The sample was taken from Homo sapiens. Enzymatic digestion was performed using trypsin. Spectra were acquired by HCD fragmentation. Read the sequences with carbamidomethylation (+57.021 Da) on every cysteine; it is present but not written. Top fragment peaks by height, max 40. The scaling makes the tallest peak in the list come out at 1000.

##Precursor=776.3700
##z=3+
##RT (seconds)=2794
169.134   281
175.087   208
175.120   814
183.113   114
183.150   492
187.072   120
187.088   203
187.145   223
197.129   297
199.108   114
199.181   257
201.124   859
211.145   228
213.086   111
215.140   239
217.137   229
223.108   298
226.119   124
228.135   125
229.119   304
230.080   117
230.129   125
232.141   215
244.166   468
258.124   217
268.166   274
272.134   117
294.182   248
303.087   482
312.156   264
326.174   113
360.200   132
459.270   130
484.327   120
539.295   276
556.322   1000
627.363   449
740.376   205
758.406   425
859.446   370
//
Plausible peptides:
1. WALDNGYSPITSYTMAPVANR (good, 90%)
Elemental formula: C104H155N27O32S
Precursor mass error: -7.3 ppm
From protein: Transforming growth factor beta receptor type 3 (TGFBR3, Q03167)
Position in protein: 330-350
Taxon: Homo sapiens
Precursor neutral mass: 2326.088 Da
Annotated peaks: 175.120 y(1), 230.129 a(2), 258.124 b(2), 268.166 int(APV), 272.134 y(2)-NH3, 360.200 y(3), 459.270 y(4), 539.295 y(5)-NH3, 556.322 y(5), 627.363 y(6), 758.406 y(7), 859.446 y(8)